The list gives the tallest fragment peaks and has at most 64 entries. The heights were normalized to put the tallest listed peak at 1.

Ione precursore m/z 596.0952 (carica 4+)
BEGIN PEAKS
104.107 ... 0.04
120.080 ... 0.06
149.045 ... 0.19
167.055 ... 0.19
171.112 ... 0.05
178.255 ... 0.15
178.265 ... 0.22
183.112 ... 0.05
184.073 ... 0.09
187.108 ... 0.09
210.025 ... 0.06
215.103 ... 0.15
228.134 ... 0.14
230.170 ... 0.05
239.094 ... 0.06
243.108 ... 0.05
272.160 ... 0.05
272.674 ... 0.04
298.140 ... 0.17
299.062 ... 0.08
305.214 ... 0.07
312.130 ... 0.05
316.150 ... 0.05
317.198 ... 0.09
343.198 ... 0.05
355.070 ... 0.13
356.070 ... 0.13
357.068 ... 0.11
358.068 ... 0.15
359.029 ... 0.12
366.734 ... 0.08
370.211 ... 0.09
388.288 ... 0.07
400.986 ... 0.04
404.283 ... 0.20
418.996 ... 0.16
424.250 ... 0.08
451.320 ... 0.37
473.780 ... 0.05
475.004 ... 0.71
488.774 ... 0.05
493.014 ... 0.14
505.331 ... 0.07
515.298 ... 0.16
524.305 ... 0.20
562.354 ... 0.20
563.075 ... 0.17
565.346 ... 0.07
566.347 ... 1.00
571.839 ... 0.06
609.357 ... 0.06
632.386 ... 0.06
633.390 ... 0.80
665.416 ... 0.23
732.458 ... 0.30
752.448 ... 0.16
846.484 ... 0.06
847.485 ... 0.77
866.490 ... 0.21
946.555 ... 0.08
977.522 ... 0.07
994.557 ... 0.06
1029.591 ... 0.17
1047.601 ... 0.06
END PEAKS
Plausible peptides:
#1 [TMTpro]-VTGAVDVTLGAVQNSVDK[TMTpro] (prob. 0.99)
Mods: a TMTpro tag on the N-terminus and a TMTpro tag on K18 | Elemental formula: C91[13C]14H179N23[15N]4O34 | Matched intensity: 57% | Cleavages seen: 14 of 17 | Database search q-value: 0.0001
Fragment assignments:
BEGIN PEAKS
104.107 ... 0.04 <n/a>
120.080 ... 0.06 <n/a>
149.045 ... 0.19 <n/a>
167.055 ... 0.19 <n/a>
171.112 ... 0.05 <AV internal>
178.255 ... 0.15 <n/a>
178.265 ... 0.22 <n/a>
183.112 ... 0.05 <n/a>
184.073 ... 0.09 <n/a>
187.108 ... 0.09 <SV internal>
210.025 ... 0.06 <n/a>
215.103 ... 0.15 <VD internal>
228.134 ... 0.14 <VQ internal>
230.170 ... 0.05 <n/a>
239.094 ... 0.06 <n/a>
243.108 ... 0.05 <QN internal>
272.160 ... 0.05 <TLG internal>
272.674 ... 0.04 <n/a>
298.140 ... 0.17 <DVT-H2O internal>
299.062 ... 0.08 <n/a>
305.214 ... 0.07 <whole tag>
312.130 ... 0.05 <n/a>
316.150 ... 0.05 <DVT internal>
317.198 ... 0.09 <n/a>
343.198 ... 0.05 <TLGA internal>
355.070 ... 0.13 <n/a>
356.070 ... 0.13 <n/a>
357.068 ... 0.11 <n/a>
358.068 ... 0.15 <n/a>
359.029 ... 0.12 <n/a>
366.734 ... 0.08 <n/a>
370.211 ... 0.09 <n/a>
388.288 ... 0.07 <n/a>
400.986 ... 0.04 <n/a>
404.283 ... 0.20 <b1>
418.996 ... 0.16 <n/a>
424.250 ... 0.08 <n/a>
451.320 ... 0.37 <y1>
473.780 ... 0.05 <n/a>
475.004 ... 0.71 <n/a>
488.774 ... 0.05 <y6-H2O^2>
493.014 ... 0.14 <n/a>
505.331 ... 0.07 <b2>
515.298 ... 0.16 <n/a>
524.305 ... 0.20 <n/a>
562.354 ... 0.20 <b3>
563.075 ... 0.17 <n/a>
565.346 ... 0.07 <n/a>
566.347 ... 1.00 <y2>
571.839 ... 0.06 <n/a>
609.357 ... 0.06 <n/a>
632.386 ... 0.06 <n/a>
633.390 ... 0.80 <b4>
665.416 ... 0.23 <y3>
732.458 ... 0.30 <b5>
752.448 ... 0.16 <y4>
846.484 ... 0.06 <n/a>
847.485 ... 0.77 <b6>
866.490 ... 0.21 <y5>
946.555 ... 0.08 <b7>
977.522 ... 0.07 <y6-NH3>
994.557 ... 0.06 <y6>
1029.591 ... 0.17 <b8-H2O>
1047.601 ... 0.06 <b8>
END PEAKS

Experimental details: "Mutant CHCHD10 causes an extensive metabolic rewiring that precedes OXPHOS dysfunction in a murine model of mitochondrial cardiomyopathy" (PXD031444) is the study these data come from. Sample origin: Mus musculus. Proteins were cut into peptides with trypsin. The peptide ions were fragmented by HCD; the mass spectrometer was Orbitrap Fusion Lumos.